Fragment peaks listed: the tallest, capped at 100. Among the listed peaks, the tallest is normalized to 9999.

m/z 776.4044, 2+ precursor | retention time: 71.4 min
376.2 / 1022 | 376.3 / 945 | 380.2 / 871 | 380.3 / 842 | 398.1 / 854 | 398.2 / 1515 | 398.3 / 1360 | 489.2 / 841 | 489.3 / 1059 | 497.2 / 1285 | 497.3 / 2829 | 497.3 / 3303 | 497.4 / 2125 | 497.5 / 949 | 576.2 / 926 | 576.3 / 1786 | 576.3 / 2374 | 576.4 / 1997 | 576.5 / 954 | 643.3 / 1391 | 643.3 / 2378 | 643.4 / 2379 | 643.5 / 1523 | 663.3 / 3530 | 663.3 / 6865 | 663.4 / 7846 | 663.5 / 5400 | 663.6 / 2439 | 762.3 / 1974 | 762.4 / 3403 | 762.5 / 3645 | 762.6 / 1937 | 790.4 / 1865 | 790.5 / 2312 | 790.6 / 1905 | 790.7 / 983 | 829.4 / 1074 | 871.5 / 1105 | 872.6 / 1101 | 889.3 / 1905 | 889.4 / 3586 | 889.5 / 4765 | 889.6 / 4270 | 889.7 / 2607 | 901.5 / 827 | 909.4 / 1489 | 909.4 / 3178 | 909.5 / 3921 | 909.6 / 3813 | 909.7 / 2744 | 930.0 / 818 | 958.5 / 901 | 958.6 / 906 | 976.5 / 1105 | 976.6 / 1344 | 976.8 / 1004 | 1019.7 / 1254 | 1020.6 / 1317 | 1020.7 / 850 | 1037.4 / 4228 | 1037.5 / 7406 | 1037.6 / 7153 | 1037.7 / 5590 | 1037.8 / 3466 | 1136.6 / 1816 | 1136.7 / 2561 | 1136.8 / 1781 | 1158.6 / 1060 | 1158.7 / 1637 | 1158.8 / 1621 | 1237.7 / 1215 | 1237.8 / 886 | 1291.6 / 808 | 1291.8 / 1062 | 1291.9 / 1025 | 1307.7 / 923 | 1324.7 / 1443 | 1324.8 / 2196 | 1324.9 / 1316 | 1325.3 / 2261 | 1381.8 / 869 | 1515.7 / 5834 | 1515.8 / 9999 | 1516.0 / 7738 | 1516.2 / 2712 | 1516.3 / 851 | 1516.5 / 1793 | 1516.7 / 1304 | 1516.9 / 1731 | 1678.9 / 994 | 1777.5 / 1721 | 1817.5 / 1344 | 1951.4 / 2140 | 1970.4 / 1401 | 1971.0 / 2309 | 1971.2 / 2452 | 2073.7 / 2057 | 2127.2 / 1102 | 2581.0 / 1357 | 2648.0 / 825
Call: [Carbamidomethyl]-IGSTVQFVSSLDNK
Reliability: 0.80
Interpreted peaks:
663.4	y6
1037.5	y9
889.5	b8
909.5	y8
762.5	y7
497.3	b5-18
1136.7	y10
643.4	b6
576.3	y5
790.5	b7
1324.8	y12
1158.7	b11-18
398.2	b4-18
976.6	b9
1020.6	y9-17
1019.7	y9-18
1237.7	y11
871.5	b8-18
1291.8	b12
489.3	y4
376.2	y3
1307.7	y12-17
958.6	b9-18
1381.8	y13

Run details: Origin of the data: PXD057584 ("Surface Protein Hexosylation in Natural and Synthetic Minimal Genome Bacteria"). The study's record names Mycoplasmoides genitalium G37 and Mycoplasma mycoides subsp. capri str. GM12. Sample details: strain: JCVI-Syn3A; material: membrane-enriched cell fraction; genotype: synthetic minimal genome; medium: SP4 medium with 3 mg/mL maltose; time: stationary phase; extract: trypsin/Lys-C digest, C18 cleanup. Cleavage enzyme: trypsin. Instrument: LTQ Orbitrap Velos Pro. MS2 resolution: low (0.5 m/z tolerance).